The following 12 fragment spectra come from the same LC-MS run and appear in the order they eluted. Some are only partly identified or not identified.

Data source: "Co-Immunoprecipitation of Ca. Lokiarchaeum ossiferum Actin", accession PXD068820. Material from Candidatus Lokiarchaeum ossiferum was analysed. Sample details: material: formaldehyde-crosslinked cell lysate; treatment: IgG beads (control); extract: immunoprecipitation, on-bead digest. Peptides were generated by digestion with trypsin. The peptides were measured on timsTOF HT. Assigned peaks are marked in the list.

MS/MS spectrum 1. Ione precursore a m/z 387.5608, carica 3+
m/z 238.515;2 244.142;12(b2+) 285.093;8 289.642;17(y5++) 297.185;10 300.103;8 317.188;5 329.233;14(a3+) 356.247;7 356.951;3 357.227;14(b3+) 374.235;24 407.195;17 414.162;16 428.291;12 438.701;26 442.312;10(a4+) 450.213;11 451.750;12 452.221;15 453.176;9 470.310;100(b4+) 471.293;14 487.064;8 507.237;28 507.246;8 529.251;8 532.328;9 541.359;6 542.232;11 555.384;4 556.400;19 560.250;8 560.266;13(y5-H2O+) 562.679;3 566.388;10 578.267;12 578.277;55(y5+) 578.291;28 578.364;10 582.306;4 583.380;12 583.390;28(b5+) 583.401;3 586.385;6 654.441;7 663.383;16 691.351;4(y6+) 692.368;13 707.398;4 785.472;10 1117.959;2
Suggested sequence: SRIIITDSQK, probability 0.90
Modified residues: none
Monoisotopic mass: 1159.6561 Da
Error: +3.9 ppm
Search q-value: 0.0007
Order taken from the database: S1-R2, T6-K10

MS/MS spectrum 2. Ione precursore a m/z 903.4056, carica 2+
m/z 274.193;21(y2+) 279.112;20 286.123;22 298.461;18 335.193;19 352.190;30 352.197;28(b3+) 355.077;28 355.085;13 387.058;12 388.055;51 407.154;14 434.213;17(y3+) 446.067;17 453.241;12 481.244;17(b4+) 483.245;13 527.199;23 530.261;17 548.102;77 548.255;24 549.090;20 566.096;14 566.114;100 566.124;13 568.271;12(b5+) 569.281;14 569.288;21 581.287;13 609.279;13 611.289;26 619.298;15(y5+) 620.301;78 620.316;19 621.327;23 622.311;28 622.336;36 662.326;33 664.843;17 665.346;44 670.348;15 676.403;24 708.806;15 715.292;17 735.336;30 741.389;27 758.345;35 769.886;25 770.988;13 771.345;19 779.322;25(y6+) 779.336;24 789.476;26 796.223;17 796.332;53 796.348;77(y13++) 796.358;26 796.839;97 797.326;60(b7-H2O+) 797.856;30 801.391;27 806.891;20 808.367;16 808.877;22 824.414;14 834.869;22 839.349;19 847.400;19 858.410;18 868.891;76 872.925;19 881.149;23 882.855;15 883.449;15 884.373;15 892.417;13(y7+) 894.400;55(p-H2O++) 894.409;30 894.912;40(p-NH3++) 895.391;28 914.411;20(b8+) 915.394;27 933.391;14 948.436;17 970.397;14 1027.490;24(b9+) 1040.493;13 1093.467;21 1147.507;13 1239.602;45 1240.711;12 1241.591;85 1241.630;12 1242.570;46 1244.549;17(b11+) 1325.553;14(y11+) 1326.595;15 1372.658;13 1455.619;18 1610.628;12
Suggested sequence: TIHESSC[Carbamidomethyl]VLC[Carbamidomethyl]GQC[Carbamidomethyl]VR, probability 0.99
Modified residues: carbamidomethylation on C7, carbamidomethylation on C10 and carbamidomethylation on C13
Monoisotopic mass: 1804.8019 Da
Error: -2.9 ppm
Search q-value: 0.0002
Order taken from the database: T1-I2, S6-V8, V14-R15

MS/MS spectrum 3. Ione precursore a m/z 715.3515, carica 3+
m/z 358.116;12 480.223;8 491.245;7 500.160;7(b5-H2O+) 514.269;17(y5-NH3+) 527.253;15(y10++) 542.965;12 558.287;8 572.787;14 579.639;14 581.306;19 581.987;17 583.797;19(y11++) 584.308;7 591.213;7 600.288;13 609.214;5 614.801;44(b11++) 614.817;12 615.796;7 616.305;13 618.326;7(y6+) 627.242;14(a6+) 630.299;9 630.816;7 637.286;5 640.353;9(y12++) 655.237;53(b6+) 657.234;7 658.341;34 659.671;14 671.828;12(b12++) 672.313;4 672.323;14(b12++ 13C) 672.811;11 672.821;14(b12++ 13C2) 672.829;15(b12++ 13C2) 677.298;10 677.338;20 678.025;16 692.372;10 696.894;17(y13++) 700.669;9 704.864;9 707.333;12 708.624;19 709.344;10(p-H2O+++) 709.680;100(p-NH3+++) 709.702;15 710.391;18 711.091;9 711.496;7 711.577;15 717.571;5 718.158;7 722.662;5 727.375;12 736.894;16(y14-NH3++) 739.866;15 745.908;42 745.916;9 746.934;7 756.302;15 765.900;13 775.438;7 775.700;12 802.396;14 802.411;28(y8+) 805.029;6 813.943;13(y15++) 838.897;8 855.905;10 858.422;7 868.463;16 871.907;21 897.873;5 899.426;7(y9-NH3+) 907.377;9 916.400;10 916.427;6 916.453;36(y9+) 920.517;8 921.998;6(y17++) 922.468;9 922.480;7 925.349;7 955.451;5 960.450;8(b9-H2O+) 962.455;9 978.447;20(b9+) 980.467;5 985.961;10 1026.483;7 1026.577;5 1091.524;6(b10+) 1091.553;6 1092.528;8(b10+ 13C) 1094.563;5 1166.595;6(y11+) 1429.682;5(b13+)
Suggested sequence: DGETDHPIILHNSPSGAVER, probability 0.99
Modified residues: none
Monoisotopic mass: 2143.0294 Da
Error: +1.5 ppm
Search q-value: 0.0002
Order taken from the database: D1-E3, T4-D5, S15-R20

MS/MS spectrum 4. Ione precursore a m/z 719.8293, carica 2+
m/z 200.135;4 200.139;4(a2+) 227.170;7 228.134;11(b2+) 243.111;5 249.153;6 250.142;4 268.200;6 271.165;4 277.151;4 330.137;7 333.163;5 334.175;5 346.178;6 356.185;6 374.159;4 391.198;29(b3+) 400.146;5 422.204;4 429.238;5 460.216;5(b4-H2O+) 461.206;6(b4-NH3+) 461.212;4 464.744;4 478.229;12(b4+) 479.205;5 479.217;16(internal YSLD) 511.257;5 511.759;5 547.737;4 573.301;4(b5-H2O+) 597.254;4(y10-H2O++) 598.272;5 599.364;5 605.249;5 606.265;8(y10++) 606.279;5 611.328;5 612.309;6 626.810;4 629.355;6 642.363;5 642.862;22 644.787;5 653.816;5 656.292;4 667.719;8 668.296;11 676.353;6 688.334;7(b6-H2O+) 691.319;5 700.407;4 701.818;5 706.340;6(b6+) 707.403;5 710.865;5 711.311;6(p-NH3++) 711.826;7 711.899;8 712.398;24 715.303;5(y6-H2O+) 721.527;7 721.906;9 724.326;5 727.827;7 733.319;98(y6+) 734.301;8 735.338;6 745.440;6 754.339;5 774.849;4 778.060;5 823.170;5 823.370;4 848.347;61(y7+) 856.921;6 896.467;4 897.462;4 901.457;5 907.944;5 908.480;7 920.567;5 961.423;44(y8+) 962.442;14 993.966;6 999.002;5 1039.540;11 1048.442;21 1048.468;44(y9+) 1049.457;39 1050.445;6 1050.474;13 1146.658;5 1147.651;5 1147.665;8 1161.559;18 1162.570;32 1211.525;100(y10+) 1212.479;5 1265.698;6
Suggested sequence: NIYSLDPNEDMK, probability 0.90
Modified residues: none
Monoisotopic mass: 1437.6446 Da
Error: -0.4 ppm
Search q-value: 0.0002
Order taken from the database: N1-I2, P7-K12

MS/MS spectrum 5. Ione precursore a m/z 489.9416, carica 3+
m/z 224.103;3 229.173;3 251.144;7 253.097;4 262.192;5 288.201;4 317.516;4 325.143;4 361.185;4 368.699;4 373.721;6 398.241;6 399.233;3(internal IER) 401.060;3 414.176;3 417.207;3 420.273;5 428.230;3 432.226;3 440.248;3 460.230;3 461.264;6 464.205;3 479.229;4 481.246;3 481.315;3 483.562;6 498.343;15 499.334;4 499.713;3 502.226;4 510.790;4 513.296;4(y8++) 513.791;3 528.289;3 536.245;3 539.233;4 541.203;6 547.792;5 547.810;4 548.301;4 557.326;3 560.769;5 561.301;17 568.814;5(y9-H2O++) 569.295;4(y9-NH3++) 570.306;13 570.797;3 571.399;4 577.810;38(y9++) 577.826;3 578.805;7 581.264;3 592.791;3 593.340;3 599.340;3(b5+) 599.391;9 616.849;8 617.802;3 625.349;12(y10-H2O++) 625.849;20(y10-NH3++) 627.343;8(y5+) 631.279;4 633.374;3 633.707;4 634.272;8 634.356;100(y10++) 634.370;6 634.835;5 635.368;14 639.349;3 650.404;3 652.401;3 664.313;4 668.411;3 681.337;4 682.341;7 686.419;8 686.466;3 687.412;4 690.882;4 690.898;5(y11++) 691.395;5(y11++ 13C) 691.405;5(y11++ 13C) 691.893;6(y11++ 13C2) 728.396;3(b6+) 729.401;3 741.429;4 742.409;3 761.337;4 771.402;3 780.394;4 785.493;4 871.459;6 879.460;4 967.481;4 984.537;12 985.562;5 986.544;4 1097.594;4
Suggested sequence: SLIEREIETLHK, probability 0.95
Modified residues: none
Monoisotopic mass: 1466.8093 Da
Error: -4.3 ppm
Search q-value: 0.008
Order taken from the database: E8-K12

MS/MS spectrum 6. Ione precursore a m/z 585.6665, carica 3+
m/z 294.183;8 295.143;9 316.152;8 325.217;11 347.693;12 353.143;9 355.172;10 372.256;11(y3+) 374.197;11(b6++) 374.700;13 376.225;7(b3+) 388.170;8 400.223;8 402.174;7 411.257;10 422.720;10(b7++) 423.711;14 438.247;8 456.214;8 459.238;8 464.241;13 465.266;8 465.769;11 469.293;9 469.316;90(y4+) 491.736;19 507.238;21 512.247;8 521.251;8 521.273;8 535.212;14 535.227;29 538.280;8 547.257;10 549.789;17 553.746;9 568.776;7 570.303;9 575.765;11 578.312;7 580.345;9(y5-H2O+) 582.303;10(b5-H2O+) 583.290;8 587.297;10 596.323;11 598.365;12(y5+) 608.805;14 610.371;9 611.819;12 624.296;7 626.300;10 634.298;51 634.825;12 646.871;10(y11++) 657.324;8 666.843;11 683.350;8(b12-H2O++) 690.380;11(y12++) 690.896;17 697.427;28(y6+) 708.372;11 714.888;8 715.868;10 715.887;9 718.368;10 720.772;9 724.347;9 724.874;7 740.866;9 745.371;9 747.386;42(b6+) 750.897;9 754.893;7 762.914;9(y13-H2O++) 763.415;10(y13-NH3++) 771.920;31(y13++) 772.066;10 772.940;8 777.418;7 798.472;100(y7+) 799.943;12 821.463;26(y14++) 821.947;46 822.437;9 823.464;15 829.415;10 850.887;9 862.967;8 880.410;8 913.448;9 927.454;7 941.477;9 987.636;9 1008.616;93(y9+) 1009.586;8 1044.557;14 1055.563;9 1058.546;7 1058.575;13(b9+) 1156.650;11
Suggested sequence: IVYSHFPITVEPPKK, probability 0.99
Modified residues: none
Monoisotopic mass: 1753.9767 Da
Error: +0.6 ppm
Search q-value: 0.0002
Order taken from the database: H5-F6, P13-K15

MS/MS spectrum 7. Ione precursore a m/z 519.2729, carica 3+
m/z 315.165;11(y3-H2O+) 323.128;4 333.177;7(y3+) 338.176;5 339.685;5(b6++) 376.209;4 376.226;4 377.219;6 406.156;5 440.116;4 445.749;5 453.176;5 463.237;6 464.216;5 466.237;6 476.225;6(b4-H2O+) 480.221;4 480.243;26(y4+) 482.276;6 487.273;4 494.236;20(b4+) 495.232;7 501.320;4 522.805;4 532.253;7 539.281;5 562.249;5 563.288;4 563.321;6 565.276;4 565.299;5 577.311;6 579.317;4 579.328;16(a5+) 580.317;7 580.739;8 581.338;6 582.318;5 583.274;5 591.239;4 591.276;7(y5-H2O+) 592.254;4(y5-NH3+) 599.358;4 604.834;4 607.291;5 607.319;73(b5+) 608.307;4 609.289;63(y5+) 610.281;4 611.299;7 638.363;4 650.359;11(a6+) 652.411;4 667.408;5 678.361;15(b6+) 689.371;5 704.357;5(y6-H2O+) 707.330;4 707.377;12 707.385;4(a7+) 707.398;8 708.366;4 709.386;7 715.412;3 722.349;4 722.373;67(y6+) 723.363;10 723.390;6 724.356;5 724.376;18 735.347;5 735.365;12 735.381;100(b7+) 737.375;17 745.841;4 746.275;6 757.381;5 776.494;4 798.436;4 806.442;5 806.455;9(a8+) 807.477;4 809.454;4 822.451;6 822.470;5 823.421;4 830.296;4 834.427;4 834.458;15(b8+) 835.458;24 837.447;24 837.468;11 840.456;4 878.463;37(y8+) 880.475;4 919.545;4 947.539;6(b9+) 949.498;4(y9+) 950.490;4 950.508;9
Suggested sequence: RSYSLAGVIEFEGK, probability 0.99
Modified residues: none
Monoisotopic mass: 1554.8042 Da
Error: -4.7 ppm
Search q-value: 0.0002
Order taken from the database: R1-S4, E12-K14

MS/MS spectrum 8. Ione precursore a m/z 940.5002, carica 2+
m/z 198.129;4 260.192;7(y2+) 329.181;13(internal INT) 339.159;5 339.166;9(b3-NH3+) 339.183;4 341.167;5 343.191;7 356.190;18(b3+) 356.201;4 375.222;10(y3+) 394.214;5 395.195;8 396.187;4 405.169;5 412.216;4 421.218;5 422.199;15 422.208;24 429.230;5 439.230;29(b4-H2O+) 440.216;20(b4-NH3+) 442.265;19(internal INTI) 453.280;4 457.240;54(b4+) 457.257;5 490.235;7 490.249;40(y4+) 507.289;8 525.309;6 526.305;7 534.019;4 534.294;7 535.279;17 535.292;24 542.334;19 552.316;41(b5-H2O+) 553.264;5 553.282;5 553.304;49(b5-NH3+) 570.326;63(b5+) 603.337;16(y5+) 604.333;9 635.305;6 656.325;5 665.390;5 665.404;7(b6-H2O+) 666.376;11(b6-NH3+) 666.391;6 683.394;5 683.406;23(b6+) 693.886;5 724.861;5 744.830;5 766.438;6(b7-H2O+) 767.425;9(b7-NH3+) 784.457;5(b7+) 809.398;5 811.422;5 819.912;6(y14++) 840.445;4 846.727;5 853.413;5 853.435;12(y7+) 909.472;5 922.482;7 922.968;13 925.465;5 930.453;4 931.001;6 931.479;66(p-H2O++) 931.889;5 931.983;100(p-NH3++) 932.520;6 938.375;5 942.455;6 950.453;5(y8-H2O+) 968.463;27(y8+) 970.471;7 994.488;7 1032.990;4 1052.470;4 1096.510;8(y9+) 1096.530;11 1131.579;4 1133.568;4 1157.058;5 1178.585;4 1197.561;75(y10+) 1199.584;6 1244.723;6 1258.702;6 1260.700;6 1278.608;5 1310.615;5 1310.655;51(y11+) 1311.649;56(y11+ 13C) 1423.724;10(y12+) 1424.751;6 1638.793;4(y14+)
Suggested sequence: QINTIITQDSYIDDIK, probability 0.90
Modified residues: none
Monoisotopic mass: 1878.9575 Da
Error: +15.1 ppm
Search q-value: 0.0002
Order taken from the database: Q1-I2, S10-Y11, I15-K16

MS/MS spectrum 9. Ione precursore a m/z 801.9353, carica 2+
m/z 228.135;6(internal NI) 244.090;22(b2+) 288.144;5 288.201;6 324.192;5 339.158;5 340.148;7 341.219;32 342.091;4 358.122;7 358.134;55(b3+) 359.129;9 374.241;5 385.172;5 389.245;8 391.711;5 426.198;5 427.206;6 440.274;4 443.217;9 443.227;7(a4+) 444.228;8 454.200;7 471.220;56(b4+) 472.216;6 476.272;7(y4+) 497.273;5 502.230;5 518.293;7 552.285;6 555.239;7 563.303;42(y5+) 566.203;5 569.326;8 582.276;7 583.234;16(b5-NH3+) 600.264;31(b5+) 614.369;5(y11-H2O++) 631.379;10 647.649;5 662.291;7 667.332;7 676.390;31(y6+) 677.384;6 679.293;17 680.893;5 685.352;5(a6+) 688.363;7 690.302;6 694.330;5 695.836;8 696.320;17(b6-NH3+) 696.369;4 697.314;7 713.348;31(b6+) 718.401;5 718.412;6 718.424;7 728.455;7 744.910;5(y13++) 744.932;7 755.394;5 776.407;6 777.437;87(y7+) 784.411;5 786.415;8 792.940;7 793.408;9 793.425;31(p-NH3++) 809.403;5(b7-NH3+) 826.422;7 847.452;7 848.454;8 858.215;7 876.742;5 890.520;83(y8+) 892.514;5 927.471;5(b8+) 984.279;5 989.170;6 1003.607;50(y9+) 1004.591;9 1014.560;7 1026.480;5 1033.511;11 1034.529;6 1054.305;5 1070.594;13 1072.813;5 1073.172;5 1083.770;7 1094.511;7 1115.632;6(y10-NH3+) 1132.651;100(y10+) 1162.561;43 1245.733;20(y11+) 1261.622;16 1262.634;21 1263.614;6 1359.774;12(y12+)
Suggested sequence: NENIELLTLSEVTK, probability 0.99
Modified residues: none
Monoisotopic mass: 1601.8512 Da
Error: +3.0 ppm
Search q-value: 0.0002
Order taken from the database: E11-K14

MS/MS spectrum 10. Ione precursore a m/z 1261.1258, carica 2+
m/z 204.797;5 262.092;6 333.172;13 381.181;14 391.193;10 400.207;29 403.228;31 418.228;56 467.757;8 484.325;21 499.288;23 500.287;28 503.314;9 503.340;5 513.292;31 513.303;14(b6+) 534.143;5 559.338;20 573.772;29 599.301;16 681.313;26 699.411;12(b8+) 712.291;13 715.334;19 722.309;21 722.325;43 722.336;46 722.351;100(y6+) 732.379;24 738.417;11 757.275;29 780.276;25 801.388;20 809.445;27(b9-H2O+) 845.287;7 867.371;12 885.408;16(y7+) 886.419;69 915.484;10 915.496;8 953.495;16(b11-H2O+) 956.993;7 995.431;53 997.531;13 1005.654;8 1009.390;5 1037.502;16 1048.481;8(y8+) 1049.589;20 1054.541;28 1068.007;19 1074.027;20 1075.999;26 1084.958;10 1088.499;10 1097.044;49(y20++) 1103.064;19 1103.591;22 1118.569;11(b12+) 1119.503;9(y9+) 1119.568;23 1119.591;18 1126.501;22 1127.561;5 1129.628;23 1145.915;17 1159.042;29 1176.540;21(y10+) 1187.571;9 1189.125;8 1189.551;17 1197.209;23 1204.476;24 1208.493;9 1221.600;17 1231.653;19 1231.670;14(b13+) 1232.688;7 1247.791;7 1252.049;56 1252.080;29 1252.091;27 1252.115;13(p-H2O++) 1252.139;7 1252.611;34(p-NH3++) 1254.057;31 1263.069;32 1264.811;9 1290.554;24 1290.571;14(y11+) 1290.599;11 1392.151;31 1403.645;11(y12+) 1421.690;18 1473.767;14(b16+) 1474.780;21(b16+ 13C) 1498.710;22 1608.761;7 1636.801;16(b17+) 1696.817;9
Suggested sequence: AGSLAIVSQSGFINGAYYPDFTSR, probability 0.90
Modified residues: none
Monoisotopic mass: 2520.2285 Da
Error: +3.4 ppm
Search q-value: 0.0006
Order taken from the database: A1-L4, A5-I6, V7-S8, Q9-F12, P19-R24

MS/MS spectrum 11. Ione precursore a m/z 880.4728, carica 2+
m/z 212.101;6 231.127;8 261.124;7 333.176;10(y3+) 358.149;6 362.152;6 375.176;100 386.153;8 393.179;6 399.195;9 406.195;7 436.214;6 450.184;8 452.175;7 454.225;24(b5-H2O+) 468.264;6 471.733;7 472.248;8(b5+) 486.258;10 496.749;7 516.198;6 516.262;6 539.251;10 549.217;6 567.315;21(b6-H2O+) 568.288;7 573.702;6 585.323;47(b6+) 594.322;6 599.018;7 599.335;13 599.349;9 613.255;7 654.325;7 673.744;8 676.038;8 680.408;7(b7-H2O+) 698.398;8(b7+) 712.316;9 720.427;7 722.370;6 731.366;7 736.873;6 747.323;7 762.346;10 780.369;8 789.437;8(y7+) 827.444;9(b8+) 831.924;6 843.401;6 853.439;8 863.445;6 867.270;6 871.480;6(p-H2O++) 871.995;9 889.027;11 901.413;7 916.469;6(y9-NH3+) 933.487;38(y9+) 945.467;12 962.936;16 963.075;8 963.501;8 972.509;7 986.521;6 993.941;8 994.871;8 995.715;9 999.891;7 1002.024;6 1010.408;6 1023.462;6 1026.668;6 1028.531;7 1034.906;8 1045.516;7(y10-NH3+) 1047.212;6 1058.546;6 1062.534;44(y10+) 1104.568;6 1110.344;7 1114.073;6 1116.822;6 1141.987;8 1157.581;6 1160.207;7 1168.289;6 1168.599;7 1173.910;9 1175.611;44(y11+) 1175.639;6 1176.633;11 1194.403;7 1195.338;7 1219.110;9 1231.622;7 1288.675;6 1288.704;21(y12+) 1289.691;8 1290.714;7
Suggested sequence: VDGSLILEGSETLLGEK, probability 0.90
Modified residues: none
Monoisotopic mass: 1758.9251 Da
Error: +3.4 ppm
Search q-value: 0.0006
Order taken from the database: V1-L5, G9-S10, E11-L14, G15-K17

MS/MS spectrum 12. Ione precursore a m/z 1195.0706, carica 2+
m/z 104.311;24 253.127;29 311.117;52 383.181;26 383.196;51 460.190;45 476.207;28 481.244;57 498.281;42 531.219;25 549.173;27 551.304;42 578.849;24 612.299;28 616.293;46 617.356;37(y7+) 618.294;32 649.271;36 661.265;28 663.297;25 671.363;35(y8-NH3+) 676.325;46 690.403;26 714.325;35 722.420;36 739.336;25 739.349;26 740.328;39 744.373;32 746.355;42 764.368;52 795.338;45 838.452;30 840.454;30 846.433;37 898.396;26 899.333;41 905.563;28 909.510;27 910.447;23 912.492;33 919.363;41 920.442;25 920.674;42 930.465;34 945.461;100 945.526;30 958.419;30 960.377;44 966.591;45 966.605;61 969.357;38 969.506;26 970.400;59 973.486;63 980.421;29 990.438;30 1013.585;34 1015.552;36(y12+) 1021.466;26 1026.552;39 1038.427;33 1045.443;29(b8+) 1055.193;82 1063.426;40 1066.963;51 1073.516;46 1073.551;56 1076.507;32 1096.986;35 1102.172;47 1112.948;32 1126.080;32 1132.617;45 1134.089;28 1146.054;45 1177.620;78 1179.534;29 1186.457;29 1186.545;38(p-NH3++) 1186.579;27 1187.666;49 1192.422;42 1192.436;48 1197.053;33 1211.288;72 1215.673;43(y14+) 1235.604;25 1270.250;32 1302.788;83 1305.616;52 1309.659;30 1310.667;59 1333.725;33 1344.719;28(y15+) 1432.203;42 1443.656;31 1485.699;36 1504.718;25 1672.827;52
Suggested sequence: VPAFYC[Carbamidomethyl]C[Carbamidomethyl]FETVAANAAGASAALK, probability 0.60 or something unlisted, probability 0.40